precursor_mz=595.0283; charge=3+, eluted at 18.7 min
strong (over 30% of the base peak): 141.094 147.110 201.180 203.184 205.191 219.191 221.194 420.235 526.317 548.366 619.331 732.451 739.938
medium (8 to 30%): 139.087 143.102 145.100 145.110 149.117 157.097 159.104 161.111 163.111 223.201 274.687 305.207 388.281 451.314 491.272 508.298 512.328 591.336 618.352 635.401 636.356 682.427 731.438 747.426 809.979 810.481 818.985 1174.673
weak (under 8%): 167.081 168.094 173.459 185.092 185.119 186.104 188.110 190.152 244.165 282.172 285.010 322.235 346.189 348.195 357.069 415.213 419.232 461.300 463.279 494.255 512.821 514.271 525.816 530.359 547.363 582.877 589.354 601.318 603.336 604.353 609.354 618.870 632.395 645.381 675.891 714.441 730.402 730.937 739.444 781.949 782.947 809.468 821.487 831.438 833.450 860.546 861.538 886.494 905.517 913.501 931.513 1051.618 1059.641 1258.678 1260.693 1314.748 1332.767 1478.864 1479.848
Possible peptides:
#1 [iTRAQ8plex]-DAQK[iTRAQ8plex]PSPK[iTRAQ8plex] [99%]
Modified residues: an iTRAQ 8-plex tag on the N-terminus, an iTRAQ 8-plex tag on K4 and an iTRAQ 8-plex tag on K8; Formula: C58[13C]21H135N20[15N]3O22; Cleavages seen: 7 of 7; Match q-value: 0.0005; Precursor neutral mass: 1782.063 Da; Order not shown by the fragments: none
Peak identities: 274.687 = y2++; 305.207 = cleaved tag; 420.235 = b1; 451.314 = y1; 463.279 = a2; 491.272 = b2; 526.317 = b4++; 530.359 = y2-H2O; 548.366 = y2; 582.877 = y5++; 589.354 = prec-NH3+++; 591.336 = a3; 601.318 = b3-H2O; 609.354 = b6-H2O++; 618.352 = b6++; 619.331 = b3; 632.395 = int(AQK[iTRAQ8plex]); 635.401 = y3; 682.427 = y7++; 714.441 = y4-H2O; 732.451 = y4; 1051.618 = b4; 1314.748 = b7-H2O; 1332.767 = b7

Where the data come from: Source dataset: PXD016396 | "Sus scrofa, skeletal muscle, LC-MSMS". The sample was prepared from Sus scrofa domesticus. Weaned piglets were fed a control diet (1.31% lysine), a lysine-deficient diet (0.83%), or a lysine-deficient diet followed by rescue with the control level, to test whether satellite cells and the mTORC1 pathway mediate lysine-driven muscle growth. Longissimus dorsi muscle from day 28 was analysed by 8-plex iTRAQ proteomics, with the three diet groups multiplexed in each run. Sample details: run type: fraction series; strain: Duroc x Landrace x Large White crossbred; material: longissimus dorsi skeletal muscle; multiplexed diets: control (1.31% lysine), lysine deficiency (0.83% lysine), lysine rescue, pooled reference; fraction: 10. Proteins were digested with trypsin. Fragmentation by HCD; spectra measured on Orbitrap Fusion.